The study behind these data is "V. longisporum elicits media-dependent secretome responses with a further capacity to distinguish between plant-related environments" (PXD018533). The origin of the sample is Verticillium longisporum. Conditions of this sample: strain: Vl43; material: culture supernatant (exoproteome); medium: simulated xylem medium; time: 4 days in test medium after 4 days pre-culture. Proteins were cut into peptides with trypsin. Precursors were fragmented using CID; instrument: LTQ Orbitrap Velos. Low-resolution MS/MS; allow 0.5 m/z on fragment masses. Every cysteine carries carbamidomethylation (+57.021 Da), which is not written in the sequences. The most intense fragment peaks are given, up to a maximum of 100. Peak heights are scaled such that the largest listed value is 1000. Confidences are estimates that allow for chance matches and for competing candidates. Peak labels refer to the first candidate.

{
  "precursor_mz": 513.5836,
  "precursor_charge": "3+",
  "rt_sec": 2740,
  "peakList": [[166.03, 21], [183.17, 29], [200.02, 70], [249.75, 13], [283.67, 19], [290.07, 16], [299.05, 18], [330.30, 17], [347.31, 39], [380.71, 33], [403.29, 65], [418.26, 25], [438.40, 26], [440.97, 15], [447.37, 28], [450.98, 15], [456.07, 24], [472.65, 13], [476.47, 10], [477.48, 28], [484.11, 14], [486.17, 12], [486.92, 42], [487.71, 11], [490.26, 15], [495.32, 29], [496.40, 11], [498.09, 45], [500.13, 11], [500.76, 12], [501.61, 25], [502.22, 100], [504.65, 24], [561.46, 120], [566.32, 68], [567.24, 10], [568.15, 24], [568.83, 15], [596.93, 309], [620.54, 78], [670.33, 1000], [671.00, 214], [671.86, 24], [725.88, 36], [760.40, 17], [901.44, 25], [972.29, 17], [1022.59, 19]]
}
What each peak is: y_4+ at 498.09, y_6++ at 380.71, y_7++ at 438.40, y_9++ at 561.46, y_10++ at 596.93, y_11++ at 670.33, y_11+++ at 447.37, b_2+ at 200.02, b_3+ at 347.31, b_4+ at 418.26
Assignment: AQFAVFDYVHADR (very high)
PTMs: none
Formula: C71H99N19O20
Precursor mass error: -1.6 ppm
Intensity explained: 59%
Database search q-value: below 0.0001
Precursor neutral mass: 1537.729 Da